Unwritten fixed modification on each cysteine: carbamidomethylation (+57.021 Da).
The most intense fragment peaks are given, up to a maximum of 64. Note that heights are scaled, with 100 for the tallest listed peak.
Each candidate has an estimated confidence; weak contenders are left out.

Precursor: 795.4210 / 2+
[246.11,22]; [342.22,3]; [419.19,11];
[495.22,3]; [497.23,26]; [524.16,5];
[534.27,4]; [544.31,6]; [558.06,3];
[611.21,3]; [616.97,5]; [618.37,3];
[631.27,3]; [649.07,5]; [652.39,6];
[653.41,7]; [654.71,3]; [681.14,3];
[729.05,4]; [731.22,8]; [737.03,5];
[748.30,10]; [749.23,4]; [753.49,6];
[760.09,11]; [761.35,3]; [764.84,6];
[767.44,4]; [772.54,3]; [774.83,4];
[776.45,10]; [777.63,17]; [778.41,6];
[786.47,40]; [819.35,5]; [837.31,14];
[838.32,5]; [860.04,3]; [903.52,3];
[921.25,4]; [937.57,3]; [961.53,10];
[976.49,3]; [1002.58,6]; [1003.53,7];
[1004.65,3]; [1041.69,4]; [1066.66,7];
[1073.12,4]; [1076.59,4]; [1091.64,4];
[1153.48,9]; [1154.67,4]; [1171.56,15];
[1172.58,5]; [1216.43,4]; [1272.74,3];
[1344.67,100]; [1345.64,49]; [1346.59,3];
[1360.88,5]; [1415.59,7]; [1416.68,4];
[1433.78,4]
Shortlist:
1) ALALLDRPSEYDAR (99%)
PTMs: none
Elemental formula: C69H112N20O23
Calculated mass: 1588.8209 Da
Error: +4.1 ppm
Intensity explained: 57%
Bond coverage: 7 of 13
Precursor neutral mass: 1588.827 Da
Order taken from the database: L2-D6, P8-S9, Y11-D12
Fragment assignments:
mz,ion
246.11,y2
419.19,y7 2+
497.23,y8 2+
524.16,y4
653.41,y5
753.49,b7
760.09,y13 2+
786.47,precursor-H2O 2+
819.35,y7-H2O
837.31,y7
838.32,y7 M+1
937.57,b9
976.49,y8-NH3
1066.66,b10
1344.67,b12
1345.64,b12 M+1
1415.59,b13
1416.68,b13 M+1

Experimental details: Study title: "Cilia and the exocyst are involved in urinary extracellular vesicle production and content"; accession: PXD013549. Derived from Canis lupus familiaris. Sample conditions: strain: MDCK; material: extracellular vesicles from conditioned medium; medium: MEM with 5% exosome-depleted FBS; extract: ultracentrifugation pellet, tryptic digest. The protein sample was treated with trypsin for digestion. Tandem mass spectra were obtained on LTQ Orbitrap Elite. Fragment masses are of low resolution, good to about 0.5 m/z.